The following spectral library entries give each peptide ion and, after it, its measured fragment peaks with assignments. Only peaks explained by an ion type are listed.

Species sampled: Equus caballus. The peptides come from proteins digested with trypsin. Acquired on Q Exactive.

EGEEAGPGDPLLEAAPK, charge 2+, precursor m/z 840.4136
	102.056	994 <a1>
	129.103	377 <y1-18>
	147.113	459 <y1>
	169.061	462 <b2-18>
	183.150	118 <internal PL-28>
	187.072	888 <b2>
	201.087	228 <internal EA>
	211.145	246 <internal PL>
	226.155	216 <y2-18>
	241.082	646 <internal EE-18>
	244.166	779 <y2>
	258.109	113 <internal EAG>
	259.094	375 <internal EE>
	270.109	880 <internal PGD>
	298.104	753 <b3-18>
	312.120	290 <internal EEA-18>
	315.204	202 <y3>
	316.115	459 <b3>
	327.131	484 <internal GPGD>
	330.130	187 <internal EEA>
	386.240	198 <y4>
	427.147	241 <b4-18>
	453.271	323 <internal PLLE>
	515.283	203 <y5>
	524.308	212 <internal PLLEA>
	554.307	200 <y11^2>
	595.347	343 <internal PLLEAA>
	838.506	1000 <y8>
	1107.606	558 <y11>
	1164.631	681 <y12>
Probability correct: 99%

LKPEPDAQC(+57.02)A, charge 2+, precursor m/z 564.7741
	101.072	198 <Imm-Q>
	133.043	998 <Imm-C(cam)>
	232.076	346 <y2-18>
	242.187	305 <b2>
	250.086	1000 <y2>
	360.135	132 <y3-18>
	376.204	76 <b7^2>
	644.235	128 <y6-17>
	661.263	246 <y6>
	680.364	80 <b6>
	751.402	68 <b7>
	879.457	122 <b8>
	887.361	97 <y8>
Probability correct: 99%

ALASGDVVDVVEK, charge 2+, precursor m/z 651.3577
	129.103	1000 <y1-18>
	130.087	153 <y1-17>
	131.082	82 <internal AS-28>
	141.066	70 <internal AS-18>
	147.113	201 <y1>
	157.134	983 <a2>
	159.077	139 <internal AS>
	185.129	869 <b2>
	215.103	39 <internal DV>
	256.166	130 <b3>
	258.145	116 <y2-18>
	260.088	86 <internal SGD>
	276.156	123 <y2>
	314.171	111 <internal DVV>
	331.126	64 <internal ASGD>
	359.156	64 <internal SGDV>
	375.225	155 <y3>
	474.293	150 <y4>
	589.321	109 <y5>
	688.390	176 <y6>
	959.507	143 <y9>
	1046.536	112 <y10>
	1117.576	158 <y11>
Probability correct: 90%

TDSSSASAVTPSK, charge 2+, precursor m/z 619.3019
	129.103	202 <y1-18>
	147.113	234 <y1>
	189.088	613 <a2>
	217.083	898 <b2>
	234.145	272 <y2>
	331.199	1000 <y3>
	432.248	433 <y4>
	689.387	220 <y7>
	847.454	215 <y9>
	1021.516	218 <y11>
Probability correct: 99%